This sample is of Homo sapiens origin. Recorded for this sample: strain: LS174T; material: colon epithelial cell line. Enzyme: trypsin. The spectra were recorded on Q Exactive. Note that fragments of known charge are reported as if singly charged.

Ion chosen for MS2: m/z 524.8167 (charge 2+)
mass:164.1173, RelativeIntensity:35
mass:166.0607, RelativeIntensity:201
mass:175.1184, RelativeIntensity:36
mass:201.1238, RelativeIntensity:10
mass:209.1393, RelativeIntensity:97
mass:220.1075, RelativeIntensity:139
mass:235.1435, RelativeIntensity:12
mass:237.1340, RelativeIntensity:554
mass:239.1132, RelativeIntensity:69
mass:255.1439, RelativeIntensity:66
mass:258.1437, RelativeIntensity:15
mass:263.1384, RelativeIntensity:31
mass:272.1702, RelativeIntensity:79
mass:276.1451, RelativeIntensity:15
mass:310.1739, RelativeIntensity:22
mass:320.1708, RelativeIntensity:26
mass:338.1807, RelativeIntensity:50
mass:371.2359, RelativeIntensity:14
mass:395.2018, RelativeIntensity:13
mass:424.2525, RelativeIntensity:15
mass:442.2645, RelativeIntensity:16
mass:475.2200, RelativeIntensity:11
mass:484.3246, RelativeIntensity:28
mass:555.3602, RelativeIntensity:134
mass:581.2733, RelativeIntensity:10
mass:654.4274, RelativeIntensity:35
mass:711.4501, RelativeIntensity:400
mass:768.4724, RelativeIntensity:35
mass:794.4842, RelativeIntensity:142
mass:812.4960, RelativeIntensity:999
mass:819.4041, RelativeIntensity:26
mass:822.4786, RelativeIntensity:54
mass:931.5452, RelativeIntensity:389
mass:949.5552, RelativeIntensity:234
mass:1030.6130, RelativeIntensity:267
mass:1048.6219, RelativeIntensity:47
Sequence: VHTGVALVPR
Confidence: almost certain, 99%
Modifications: none | Elemental formula: C47H81N15O12 | Theoretical neutral mass: 1047.6189 Da | Explained intensity: 79% | Backbone bonds with an ion: 9 of 9 | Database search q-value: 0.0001 | Order not shown by the fragments: none
Ions assigned:
  812.4960 y8
  237.1340 b2
  711.4501 y7
  931.5452 y9-18
  949.5552 y9
  794.4842 y8-18
  555.3602 y5
  209.1393 a2
  272.1702 y2
  239.1132 internal HT
  255.1439 y2-17
  338.1807 b3
  1048.6219 parent
  175.1184 y1
  654.4274 y6
  484.3246 y4
  320.1708 b3-18
  258.1437 internal TGV
  371.2359 y3
  395.2018 b4